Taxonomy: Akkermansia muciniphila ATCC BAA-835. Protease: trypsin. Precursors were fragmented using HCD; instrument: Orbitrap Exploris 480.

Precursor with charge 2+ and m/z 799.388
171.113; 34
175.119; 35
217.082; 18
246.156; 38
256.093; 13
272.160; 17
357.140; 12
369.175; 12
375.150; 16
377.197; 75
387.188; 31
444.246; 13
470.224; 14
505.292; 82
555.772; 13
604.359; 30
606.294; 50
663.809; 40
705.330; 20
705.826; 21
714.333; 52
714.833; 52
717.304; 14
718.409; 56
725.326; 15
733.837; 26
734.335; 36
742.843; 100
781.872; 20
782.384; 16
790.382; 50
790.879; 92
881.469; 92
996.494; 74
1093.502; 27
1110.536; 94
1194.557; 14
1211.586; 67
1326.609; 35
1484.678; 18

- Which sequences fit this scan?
  IGTDTNDYNVKMAR
Confidence: 99%
Could also be: -

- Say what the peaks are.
  b_2 (171.113), y_1 (175.119), int(TD) (217.082), y_2 (246.156), b_3 (272.160), b_4-H2O (369.175), int(GTDT) (375.150), y_3 (377.197), b_4 (387.188), b_5-H2O (470.224), y_4 (505.292), y_9++ (555.772), y_5 (604.359), y_10++ (606.294), y_11++ (663.809), y_12-H2O++ (705.330), y_12-NH3++ (705.826), y_12++ (714.333), y_12++ iso1 (714.833), b_7 (717.304), y_6 (718.409), y_13-H2O++ (733.837), y_13-NH3++ (734.335), y_13++ (742.843), prec-H2O++ (790.382), prec-NH3++ (790.879), y_7 (881.469), y_8 (996.494), y_9-NH3 (1093.502), y_9 (1110.536), y_10-NH3 (1194.557), y_10 (1211.586), y_11 (1326.609), y_13 (1484.678)

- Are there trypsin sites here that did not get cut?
  The count is 1, after K11.

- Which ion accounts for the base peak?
  Ion: y_13++. m/z: 742.843. Corresponds to the last 13 residues (GTDTNDYNVKMAR), charge 2+.

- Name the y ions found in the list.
  y1, y2, y3, y4, y5, y6, y7, y8, y9, y10, y11, y12 and y13.

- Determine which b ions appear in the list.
  b2, b3, b4 and b7.